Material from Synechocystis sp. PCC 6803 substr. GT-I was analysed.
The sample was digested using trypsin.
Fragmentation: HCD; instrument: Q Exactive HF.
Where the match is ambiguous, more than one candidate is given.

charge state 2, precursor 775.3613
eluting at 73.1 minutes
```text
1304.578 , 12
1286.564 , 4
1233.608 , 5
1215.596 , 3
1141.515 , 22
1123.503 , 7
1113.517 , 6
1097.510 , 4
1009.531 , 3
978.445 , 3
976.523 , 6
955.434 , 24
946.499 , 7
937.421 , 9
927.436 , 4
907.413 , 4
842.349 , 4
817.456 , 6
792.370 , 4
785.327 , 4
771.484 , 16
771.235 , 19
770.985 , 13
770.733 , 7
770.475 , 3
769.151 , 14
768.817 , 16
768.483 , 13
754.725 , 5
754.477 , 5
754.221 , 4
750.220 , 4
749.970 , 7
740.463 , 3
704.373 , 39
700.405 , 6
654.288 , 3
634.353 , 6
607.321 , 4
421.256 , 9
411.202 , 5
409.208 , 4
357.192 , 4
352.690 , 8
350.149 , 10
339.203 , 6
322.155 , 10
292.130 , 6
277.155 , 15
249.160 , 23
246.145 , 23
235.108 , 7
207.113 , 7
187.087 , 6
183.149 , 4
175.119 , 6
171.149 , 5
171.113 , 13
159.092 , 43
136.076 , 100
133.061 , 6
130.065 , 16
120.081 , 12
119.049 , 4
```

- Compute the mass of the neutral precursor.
  Neutral mass: 1548.708 Da; formula: (m/z − 1.00728) × 2.

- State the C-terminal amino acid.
  G, that is, glycine.

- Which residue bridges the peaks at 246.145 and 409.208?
  The two peaks differ by 163.063; this matches tyrosine (Y), residue mass 163.063.

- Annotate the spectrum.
  120.081 F immonium
133.061 y2
136.076 Y immonium
159.092 W immonium
171.113 int GL
207.113 a2
235.108 b2
246.145 y3
249.160 int YI-CO
277.155 int YI
292.130 b3
322.155 int WY-CO
350.149 int WY
357.192 int GLW
409.208 y4
654.288 b6
785.327 b7
842.349 b8
927.436 a9
937.421 b9-H2O
955.434 b9
1113.517 a10
1123.503 b10-H2O
1141.515 b10
1286.564 b11-H2O
1304.578 b11

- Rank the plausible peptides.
  #1 YAGFSQMGLWYIGG, almost certain, 99%